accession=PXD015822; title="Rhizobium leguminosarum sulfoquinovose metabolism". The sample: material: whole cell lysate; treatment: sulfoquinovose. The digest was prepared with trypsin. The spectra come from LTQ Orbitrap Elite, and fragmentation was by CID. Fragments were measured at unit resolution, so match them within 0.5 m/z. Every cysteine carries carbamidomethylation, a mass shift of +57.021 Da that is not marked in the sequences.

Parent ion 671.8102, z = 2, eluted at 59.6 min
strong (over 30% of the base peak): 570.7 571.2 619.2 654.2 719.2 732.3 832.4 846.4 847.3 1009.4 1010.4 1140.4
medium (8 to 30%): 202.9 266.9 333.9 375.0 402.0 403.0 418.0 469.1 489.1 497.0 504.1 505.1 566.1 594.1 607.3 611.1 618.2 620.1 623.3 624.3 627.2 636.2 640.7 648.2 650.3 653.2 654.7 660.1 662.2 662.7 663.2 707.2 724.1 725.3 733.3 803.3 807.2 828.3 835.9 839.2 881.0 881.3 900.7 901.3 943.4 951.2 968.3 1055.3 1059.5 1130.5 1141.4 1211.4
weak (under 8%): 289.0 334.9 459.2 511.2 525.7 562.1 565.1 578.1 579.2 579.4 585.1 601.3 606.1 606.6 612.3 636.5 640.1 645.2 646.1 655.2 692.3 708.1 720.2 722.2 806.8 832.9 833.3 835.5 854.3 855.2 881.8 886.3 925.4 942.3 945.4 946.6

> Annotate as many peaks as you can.
- y3 +SIR, 375.0
- y4 +E, 504.1
- y5 +D, 619.2
- y6 +L, 732.3
- y7 +N, 846.4
- y8 +Y, 1009.4
- y9 +M, 1140.4
- y9 2+, 570.7
- y10 +A, 1211.4
- b2 +MA, 202.9
- b3 +M, 333.9
- b4 +Y, 497.0
- b5 +N, 611.1
- b6 +L, 724.1
- b7 +D, 839.2
- b8 +E, 968.3
- b9 +S, 1055.3
- y5-H2O, 601.3
- y7-H2O, 828.3
- b5-NH3, 594.1
- b6-NH3, 707.2
- b8-NH3, 951.2
- a4, 469.1
- precursor-H2O 2+, 662.7
- y4 M+1, 505.1
- y5 M+1, 620.1
- b6-NH3 M+1, 708.1
- y6 M+1, 733.3
- y7 M+1, 847.3
- y8 M+1, 1010.4
- y9 M+1, 1141.4

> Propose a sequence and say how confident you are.
MAMYNLDESIR (confidence 99%)

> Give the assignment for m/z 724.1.
Ion b6 is the peak at m/z 724.1: the first 6 residues (MAMYNL), charge 1+.

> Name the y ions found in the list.
y3, y4, y5, y6, y7, y8, y9 and y10.

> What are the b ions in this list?
b2, b3, b4, b5, b6, b7, b8 and b9.